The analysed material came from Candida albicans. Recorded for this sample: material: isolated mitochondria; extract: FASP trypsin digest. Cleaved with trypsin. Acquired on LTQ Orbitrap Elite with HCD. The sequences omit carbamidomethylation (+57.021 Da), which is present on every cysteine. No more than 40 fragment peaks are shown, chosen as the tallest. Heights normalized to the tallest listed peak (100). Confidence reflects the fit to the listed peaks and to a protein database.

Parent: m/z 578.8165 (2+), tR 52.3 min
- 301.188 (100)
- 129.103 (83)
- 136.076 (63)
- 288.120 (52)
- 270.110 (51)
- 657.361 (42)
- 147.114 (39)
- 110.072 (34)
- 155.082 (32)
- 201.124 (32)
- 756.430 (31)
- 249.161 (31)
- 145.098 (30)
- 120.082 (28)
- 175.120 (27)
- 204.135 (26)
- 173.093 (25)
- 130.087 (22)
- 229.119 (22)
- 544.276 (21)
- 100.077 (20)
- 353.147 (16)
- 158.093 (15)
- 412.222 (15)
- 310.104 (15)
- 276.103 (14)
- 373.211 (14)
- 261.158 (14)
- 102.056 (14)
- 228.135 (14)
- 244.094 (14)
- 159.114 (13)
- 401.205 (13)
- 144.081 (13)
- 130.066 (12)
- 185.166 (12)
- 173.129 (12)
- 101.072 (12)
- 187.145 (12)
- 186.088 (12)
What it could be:
* ATDLVINEPGK, 99%
Share of listed intensity explained: 65%; Bonds covered: 8 of 10; Species: Candida albicans; Precursor neutral mass: 1155.618 Da; Stretches of unproven order: A1-T2, N7-E8
Ions assigned: 102.056: Imm-E, 129.103: y1-H2O, 130.087: y1-NH3, 145.098: a2, 147.114: y1, 155.082: b2-H2O, 173.093: b2, 201.124: internal-DL-CO, 204.135: y2, 228.135: internal-IN, 229.119: internal-DL, 244.094: internal-NE, 270.110: b3-H2O, 288.120: b3, 301.188: y3, 373.211: a4, 401.205: b4, 412.222: y4-H2O, 544.276: y5, 657.361: y6, 756.430: y7